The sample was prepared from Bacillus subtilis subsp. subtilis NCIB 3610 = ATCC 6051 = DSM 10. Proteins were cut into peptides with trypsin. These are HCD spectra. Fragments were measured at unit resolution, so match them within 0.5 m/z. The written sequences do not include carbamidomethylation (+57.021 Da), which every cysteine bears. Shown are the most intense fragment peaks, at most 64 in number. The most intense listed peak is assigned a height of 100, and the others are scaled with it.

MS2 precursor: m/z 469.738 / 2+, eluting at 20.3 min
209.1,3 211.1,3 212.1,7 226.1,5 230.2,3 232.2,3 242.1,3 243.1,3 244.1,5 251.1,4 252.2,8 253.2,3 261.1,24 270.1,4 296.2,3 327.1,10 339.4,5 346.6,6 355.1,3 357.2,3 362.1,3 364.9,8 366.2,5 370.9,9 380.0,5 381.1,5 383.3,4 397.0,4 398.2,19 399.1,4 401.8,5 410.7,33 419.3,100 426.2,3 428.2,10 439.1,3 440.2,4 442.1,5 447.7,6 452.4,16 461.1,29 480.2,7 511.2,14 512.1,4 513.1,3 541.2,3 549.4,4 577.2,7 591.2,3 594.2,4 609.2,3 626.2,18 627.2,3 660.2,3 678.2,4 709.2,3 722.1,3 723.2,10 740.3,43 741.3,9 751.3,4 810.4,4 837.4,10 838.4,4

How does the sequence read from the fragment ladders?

The precursor at m/z 469.738 with charge 2+ has a neutral mass of 937.461 Da.

Start at 19.018 (water plus a proton) and follow the y series from the C-terminus:
y2 261.1: +242.1 = possibly E + L/I, or K/Q + N (order not shown)
y3 398.2: +137.1 = H
y4 511.2: +113.0 = L/I
y5 626.2: +115.0 = D
y6 740.3: +114.1 = N
y7 837.4: +97.1 = P
Step from the final y ion to the whole peptide (MH+): 101.1 = T

b series read N-terminus first; origin at a proton (1.007):
b ion 428.2: +427.2 = a stretch of undetermined residues
b ion 541.2: +113.0 = L/I
b ion 678.2: +137.0 = H
Gap between the last b ion and the whole peptide (MH+, less water): 242.3 = possibly E + L/I, or K/Q + N (order not shown)

So far the sequence reads TPNDLH[242.1 Da], with masses in place of the unread parts. L stands for leucine or isoleucine, which have the same mass.

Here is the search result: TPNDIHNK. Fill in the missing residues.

NK accounts for the 242.1 gap (calc. 242.138).
Its calculated mass is 937.462 Da, and the precursor gives 937.461.

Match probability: 0.99
Ion assignments: [(243.1, "y2-H2O+"), (244.1, "y2-NH3+"), (261.1, "y2+"), (296.2, "b3-NH3+"), (370.9, "y6++"), (381.1, "y3-NH3+"), (398.2, "y3+"), (399.1, "y3+ 13C"), (419.3, "y7++"), (428.2, "b4+"), (511.2, "y4+"), (512.1, "y4+ 13C"), (541.2, "b5+"), (626.2, "y5+"), (627.2, "y5+ 13C"), (660.2, "b6-H2O+"), (678.2, "b6+"), (723.2, "y6-NH3+"), (740.3, "y6+"), (741.3, "y6+ 13C"), (837.4, "y7+"), (838.4, "y7+ 13C")]